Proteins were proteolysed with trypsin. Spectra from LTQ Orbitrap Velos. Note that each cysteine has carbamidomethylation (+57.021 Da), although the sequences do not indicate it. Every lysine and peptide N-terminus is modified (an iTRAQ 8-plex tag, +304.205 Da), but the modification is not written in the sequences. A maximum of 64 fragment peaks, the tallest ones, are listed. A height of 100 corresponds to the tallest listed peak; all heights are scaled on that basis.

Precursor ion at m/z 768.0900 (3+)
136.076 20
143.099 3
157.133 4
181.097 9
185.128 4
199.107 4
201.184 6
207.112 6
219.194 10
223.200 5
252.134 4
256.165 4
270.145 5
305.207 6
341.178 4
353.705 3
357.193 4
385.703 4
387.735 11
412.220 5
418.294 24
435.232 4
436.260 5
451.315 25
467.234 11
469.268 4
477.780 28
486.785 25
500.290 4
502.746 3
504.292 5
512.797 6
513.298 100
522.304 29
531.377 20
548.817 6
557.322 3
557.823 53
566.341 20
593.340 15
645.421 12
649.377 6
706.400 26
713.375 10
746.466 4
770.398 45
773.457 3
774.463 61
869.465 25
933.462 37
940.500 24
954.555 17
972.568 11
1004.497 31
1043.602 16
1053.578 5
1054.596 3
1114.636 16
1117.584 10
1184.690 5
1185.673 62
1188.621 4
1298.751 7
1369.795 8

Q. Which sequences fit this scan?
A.
1) IINEPTAAAIAYGM(ox)DK	99%

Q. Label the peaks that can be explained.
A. 136.076 imm(Y), 157.133 internal AI-CO, 181.097 internal PT-H2O, 185.128 internal AI, 199.107 internal PT, 252.134 internal PTA-H2O, 256.165 internal AAI, 270.145 internal PTA, 341.178 internal PTAA, 353.705 y4-CH4SO++, 357.193 y3++, 385.703 y4++, 412.220 internal PTAAA, 418.294 b1, 435.232 y5-CH4SO++, 451.315 y1, 467.234 y5++, 502.746 y6++, 531.377 b2, 566.341 y2, 645.421 b3, 649.377 y3-CH4SO, 706.400 y4-CH4SO, 713.375 y3, 746.466 a4, 770.398 y4, 774.463 b4, 869.465 y5-CH4SO, 933.462 y5, 940.500 y6-CH4SO, 954.555 b6-H2O, 972.568 b6, 1004.497 y6, 1043.602 b7, 1053.578 y7-CH4SO, 1114.636 b8, 1117.584 y7, 1185.673 b9, 1188.621 y8, 1298.751 b10, 1369.795 b11

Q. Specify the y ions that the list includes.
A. y1, y2, y3, y4, y5, y6, y7 and y8.

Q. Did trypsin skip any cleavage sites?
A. None were missed.

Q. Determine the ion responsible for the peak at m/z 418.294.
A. The m/z 418.294 peak is b1, meaning the first residue (I), charge 1+.

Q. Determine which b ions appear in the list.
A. b1, b2, b3, b4, b6, b7, b8, b9, b10 and b11.